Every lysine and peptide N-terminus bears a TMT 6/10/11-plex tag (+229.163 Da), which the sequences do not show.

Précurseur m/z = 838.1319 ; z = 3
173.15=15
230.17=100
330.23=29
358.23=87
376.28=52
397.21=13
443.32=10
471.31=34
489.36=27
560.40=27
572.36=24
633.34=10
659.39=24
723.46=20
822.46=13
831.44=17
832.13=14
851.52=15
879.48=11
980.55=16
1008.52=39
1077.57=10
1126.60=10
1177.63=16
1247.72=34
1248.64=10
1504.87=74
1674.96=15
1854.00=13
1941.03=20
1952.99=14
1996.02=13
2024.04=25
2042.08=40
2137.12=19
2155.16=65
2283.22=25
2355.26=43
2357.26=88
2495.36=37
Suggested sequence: QITSYGETRPGLEQYAIK (almost certain)
Modified residues: only the fixed ones | Molecular formula: C107[13C]8H184N26[15N]2O34 | Calculated mass: 2511.3739 Da | Mass error: -0.0 ppm | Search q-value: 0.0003 | Residues the ladder does not order: T8-R9, P10-E13
Assignments:
376.28 → y1
489.36 → y2
560.40 → y3
723.46 → y4
851.52 → y5
1247.72 → y9
1504.87 → y11
1854.00 → y14
1941.03 → y15
2042.08 → y16
2155.16 → y17
358.23 → b1
471.31 → b2
572.36 → b3
659.39 → b4
822.46 → b5
879.48 → b6
1008.52 → b7
633.34 → b9++
831.44 → b13++
1952.99 → b15
2024.04 → b16
2137.12 → b17
1248.64 → b9-NH3
330.23 → a1
443.32 → a2
832.13 → p-H2O+++
397.21 → internal-PGLE
230.17 → intact tag

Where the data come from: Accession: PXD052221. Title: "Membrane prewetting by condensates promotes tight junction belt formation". The sample was taken from Canis lupus familiaris. Digestion of the proteins employed trypsin. Instrument = Orbitrap Fusion Lumos.